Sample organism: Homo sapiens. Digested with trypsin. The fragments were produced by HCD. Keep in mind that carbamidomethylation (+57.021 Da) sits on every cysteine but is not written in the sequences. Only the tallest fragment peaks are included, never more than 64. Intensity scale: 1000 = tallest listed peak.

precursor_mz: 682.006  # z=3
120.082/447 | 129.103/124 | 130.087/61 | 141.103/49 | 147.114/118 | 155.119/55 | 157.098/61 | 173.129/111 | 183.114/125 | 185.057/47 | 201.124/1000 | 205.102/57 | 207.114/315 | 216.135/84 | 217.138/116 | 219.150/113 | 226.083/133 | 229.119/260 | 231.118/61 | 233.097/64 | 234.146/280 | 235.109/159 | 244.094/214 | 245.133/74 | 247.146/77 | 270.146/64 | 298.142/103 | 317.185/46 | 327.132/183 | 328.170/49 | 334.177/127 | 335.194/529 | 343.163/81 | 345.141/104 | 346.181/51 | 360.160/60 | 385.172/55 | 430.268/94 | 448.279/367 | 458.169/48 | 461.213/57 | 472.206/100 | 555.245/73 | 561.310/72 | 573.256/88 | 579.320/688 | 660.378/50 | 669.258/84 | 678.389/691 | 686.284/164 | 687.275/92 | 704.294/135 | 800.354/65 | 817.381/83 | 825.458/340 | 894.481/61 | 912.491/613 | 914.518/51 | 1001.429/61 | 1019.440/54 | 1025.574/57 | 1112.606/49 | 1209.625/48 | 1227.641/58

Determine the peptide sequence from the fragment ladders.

The 3+ precursor ion, m/z 682.006, has neutral mass 2042.996 Da.

y fragments, read from the C-terminus, starting with one water and one proton (19.018):
y1 147.114: +128.096 = K
y2 234.146: +87.032 = S
y3 335.194: +101.048 = T
y4 448.279: +113.085 = L/I
y5 579.320: +131.041 = M
y6 678.389: +99.069 = V
y7 825.458: +147.069 = F
y8 912.491: +87.033 = S
y9 1025.574: +113.083 = L/I
y10 1112.606: +87.032 = S
y11 1227.641: +115.035 = D
Last y ion to MH+: 816.36 = an open gap

b series, reading in from the N-terminus, initial value a proton (1.007):
b2 229.119: +228.112 = tentatively D + L/I, or E + V, or M + P, order unknown
b3 343.163: +114.044 = N
b4 472.206: +129.043 = E
b5 573.256: +101.050 = T
b6 704.294: +131.038 = M
b7 817.381: +113.087 = L/I
b9 1019.440: +202.059 = tentatively A + M, or D + S, order unknown

So far the sequence reads (228.112 Da)NETMLDSLSFVMLTSK, with masses in place of the unread parts. L = Leu or Ile.

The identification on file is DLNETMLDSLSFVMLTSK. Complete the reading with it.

The gap of 228.112 is DL, calculated 228.111.
Peptide mass: 2042.990 Da (calculated).

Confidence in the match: high, 99%
Matched peaks:
* 201.124 = a2
* 678.389 = y6
* 579.320 = y5
* 912.491 = y8
* 335.194 = y3
* 120.082 = immonium F
* 448.279 = y4
* 825.458 = y7
* 207.114 = int(SF-CO)
* 234.146 = y2
* 229.119 = b2
* 244.094 = int(NE)
* 327.132 = int(NET-H2O)
* 686.284 = b6-H2O
* 235.109 = int(SF)
* 704.294 = b6
* 226.083 = int(NE-H2O)
* 334.177 = int(SFV)
* 129.103 = y1-H2O
* 147.114 = y1
* 217.138 = int(ML-CO)
* 219.150 = int(FV-CO)
* 345.141 = int(NET)
* 472.206 = b4
* 430.268 = y4-H2O
* 687.275 = b6-NH3
* 573.256 = b5
* 216.135 = y2-H2O
* 817.381 = b7
* 343.163 = b3
* 247.146 = int(FV)
* 245.133 = int(ML)
* 555.245 = b5-H2O
* 561.310 = y5-H2O
* 800.354 = b7-NH3
* 233.097 = int(TM)
* 1001.429 = b9-H2O
* 231.118 = int(VM)
* 894.481 = y8-H2O
* 130.087 = y1-NH3
* 360.160 = int(MLD)
* 1227.641 = y11
* 205.102 = int(TM-CO)
* 1025.574 = y9
* 1019.440 = b9
* 346.181 = int(TML)
* 660.378 = y6-H2O
* 328.170 = int(TML-H2O)
* 1112.606 = y10
* 1209.625 = y11-H2O
* 317.185 = y3-H2O